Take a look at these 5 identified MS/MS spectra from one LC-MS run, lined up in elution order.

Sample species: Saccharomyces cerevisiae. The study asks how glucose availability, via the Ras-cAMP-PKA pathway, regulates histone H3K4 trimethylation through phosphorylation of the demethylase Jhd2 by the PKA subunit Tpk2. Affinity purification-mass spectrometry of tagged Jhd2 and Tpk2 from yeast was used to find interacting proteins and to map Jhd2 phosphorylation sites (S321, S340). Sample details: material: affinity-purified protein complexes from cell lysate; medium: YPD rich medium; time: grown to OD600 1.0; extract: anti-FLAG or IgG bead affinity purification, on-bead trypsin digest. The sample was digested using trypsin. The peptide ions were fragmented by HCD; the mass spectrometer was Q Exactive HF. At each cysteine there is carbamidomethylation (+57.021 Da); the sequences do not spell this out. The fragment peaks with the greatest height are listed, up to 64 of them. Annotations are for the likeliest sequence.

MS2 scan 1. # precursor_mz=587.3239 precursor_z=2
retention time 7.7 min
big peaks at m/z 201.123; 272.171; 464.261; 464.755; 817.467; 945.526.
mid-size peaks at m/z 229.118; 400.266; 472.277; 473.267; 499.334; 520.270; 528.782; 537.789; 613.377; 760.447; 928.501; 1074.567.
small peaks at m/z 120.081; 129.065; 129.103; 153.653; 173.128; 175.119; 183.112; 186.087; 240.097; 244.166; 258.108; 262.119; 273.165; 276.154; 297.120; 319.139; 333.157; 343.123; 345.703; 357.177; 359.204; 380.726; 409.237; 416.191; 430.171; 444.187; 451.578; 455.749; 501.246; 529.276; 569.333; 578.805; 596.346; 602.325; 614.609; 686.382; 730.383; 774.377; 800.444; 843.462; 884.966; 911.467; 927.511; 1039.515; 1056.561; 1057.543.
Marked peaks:
m/z 175.119: y1 +R
m/z 272.171: y2 +P
m/z 400.266: y3 +K
m/z 499.334: y4 +V
m/z 613.377: y5 +N
m/z 760.447: y6 +F
m/z 380.726: y6++
m/z 817.467: y7 +G
m/z 409.237: y7++
m/z 945.526: y8 +Q
m/z 473.267: y8++
m/z 1074.567: y9 +E
m/z 537.789: y9++
m/z 229.118: b2 +VE
m/z 357.177: b3 +Q
m/z 774.377: b7
m/z 596.346: y5-NH3
m/z 800.444: y7-NH3
m/z 928.501: y8-NH3
m/z 464.755: y8-NH3++
m/z 1056.561: y9-H2O
m/z 1057.543: y9-NH3
m/z 528.782: y9-H2O++
m/z 529.276: y9-NH3++
m/z 201.123: a2
m/z 578.805: parent-NH3++
m/z 186.087: internal-QG
m/z 240.097: internal-EQ-H2O
m/z 258.108: internal-EQ
m/z 262.119: internal-FN
m/z 319.139: internal-GFN
m/z 333.157: internal-QGF
m/z 120.081: immonium F
ID: VEQGFNVKPR (confidence 0.99)
From protein: V-type proton ATPase subunit B (VMA2, P16140) | Specificity: one end was not made by the enzyme

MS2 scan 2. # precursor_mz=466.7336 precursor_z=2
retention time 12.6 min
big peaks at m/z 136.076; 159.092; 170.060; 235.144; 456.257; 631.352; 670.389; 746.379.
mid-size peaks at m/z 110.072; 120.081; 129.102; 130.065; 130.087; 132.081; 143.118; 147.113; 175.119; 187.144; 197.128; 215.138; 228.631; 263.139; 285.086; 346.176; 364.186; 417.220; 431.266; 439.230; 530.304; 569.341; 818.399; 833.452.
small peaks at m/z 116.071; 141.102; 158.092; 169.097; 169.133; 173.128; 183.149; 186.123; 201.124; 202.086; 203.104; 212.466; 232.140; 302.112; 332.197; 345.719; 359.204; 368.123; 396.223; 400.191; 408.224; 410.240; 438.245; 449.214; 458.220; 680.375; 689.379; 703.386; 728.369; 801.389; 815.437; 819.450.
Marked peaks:
m/z 175.119: y1 +R
m/z 232.140: y2 +G
m/z 417.220: y4 +NA
m/z 530.304: y5 +L
m/z 631.352: y6 +T
m/z 746.379: y7 +D
m/z 302.112: b2 +WD
m/z 158.092: y1-NH3
m/z 400.191: y4-NH3
m/z 728.369: y7-H2O
m/z 458.220: parent-NH3++
m/z 159.092: immonium W
ID: WDTLNAGR (confidence 0.99)
From protein: Citrate synthase, mitochondrial (CIT1, P00890) | Specificity: one end was not made by the enzyme

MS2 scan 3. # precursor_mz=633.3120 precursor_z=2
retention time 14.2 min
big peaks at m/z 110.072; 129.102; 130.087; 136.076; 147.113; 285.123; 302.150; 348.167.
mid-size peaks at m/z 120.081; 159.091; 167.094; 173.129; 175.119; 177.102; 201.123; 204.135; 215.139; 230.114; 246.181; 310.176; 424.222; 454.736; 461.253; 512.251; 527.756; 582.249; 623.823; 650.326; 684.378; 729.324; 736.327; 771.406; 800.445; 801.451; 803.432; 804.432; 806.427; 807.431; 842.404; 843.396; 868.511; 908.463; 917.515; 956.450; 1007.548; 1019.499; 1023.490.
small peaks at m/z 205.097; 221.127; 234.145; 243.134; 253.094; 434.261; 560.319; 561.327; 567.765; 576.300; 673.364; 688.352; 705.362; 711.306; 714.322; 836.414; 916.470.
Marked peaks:
m/z 147.113: y1 +K
m/z 310.176: y2 +Y
m/z 424.222: y3 +N
m/z 684.378: y5 +FI
m/z 771.406: y6 +S
m/z 908.463: y7 +H
m/z 454.736: y7++
m/z 1023.490: y8 +D
m/z 512.251: y8++
m/z 243.134: b2 +LE
m/z 582.249: b5 +DHS
m/z 729.324: b6 +F
m/z 842.404: b7 +I
m/z 956.450: b8 +N
m/z 129.102: y1-H2O
m/z 130.087: y1-NH3
m/z 567.765: y9-H2O++
m/z 711.306: b6-H2O
m/z 215.139: a2
m/z 110.072: immonium H
m/z 120.081: immonium F
m/z 136.076: immonium Y
ID: LEDHSFINYK (confidence 0.99)
From protein: Aconitate hydratase, mitochondrial (ACO1, P19414) | Specificity: one end was not made by the enzyme

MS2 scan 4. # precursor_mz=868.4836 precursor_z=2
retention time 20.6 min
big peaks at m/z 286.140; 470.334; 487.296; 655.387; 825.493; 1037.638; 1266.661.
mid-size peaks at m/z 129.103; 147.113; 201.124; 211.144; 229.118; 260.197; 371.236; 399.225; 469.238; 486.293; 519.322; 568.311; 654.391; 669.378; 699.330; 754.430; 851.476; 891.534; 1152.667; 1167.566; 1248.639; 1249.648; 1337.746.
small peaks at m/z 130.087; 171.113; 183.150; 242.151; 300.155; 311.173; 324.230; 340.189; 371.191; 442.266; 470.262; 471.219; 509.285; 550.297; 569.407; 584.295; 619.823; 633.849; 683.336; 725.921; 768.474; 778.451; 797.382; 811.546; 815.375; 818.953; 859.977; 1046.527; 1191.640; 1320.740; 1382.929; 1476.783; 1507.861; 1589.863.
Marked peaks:
m/z 147.113: y1 +K
m/z 260.197: y2 +I
m/z 470.334: y4 +PL
m/z 569.407: y5 +V
m/z 811.546: y7 +NK
m/z 1037.638: y9 +PE
m/z 519.322: y9++
m/z 1152.667: y10 +D
m/z 633.849: y11++ +N
m/z 1337.746: y12 +A
m/z 669.378: y12++
m/z 725.921: y13++ +L
m/z 1507.861: y14 +G
m/z 754.430: y14++
m/z 818.953: y15++ +E
m/z 229.118: b2 +VE
m/z 286.140: b3 +G
m/z 399.225: b4 +L
m/z 470.262: b5 +A
m/z 699.330: b7 +ND
m/z 1167.566: b11
m/z 1476.783: b14 +VPL
m/z 1589.863: b15 +I
m/z 129.103: y1-H2O
m/z 130.087: y1-NH3
m/z 1248.639: b12-H2O
m/z 201.124: a2
m/z 442.266: a5
m/z 859.977: parent-NH3++
m/z 171.113: internal-GL
m/z 183.150: internal-PL-CO
m/z 211.144: internal-PL
m/z 242.151: internal-GLA
m/z 300.155: internal-EGL
m/z 324.230: internal-PLI
m/z 371.191: internal-EGLA
m/z 568.311: internal-PENKV
m/z 1249.648: b12-H2O M+1
ID: VEGLANDPENKVPLIK (confidence 0.99)
From protein: Small ribosomal subunit protein eS12 (RPS12, P48589) | Specificity: one end was not made by the enzyme

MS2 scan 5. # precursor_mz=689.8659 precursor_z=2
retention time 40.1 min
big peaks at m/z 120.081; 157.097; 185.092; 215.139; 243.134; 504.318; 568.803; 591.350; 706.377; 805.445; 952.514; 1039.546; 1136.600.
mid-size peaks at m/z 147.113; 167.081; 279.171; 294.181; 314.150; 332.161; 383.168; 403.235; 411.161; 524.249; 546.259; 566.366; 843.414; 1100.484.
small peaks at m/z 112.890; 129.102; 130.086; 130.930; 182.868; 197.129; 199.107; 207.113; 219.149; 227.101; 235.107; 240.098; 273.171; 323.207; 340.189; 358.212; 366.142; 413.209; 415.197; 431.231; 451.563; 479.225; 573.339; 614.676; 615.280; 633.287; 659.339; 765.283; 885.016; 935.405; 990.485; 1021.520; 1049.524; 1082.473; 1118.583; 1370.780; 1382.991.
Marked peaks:
m/z 147.113: y1 +K
m/z 294.181: y2 +F
m/z 504.318: y4 +PL
m/z 591.350: y5 +S
m/z 706.377: y6 +D
m/z 805.445: y7 +V
m/z 952.514: y8 +F
m/z 1039.546: y9 +S
m/z 1136.600: y10 +P
m/z 568.803: y10++
m/z 243.134: b2 +IE
m/z 340.189: b3 +P
m/z 129.102: y1-H2O
m/z 130.086: y1-NH3
m/z 573.339: y5-H2O
m/z 1118.583: y10-H2O
m/z 215.139: a2
m/z 157.097: internal-PS-CO
m/z 167.081: internal-PS-H2O
m/z 185.092: internal-PS
m/z 199.107: internal-EP-CO
m/z 207.113: internal-SF-CO
m/z 227.101: internal-EP
m/z 235.107: internal-SF
m/z 314.150: internal-PSF-H2O
m/z 332.161: internal-PSF
m/z 358.212: internal-PLF
m/z 431.231: internal-PSFV
m/z 546.259: internal-PSFVD
m/z 633.287: internal-PSFVDS
m/z 120.081: immonium F
ID: IEPSFVDSPLFK (confidence 0.99)
From protein: Malate dehydrogenase, mitochondrial (MDH1, P17505) | Specificity: one end was not made by the enzyme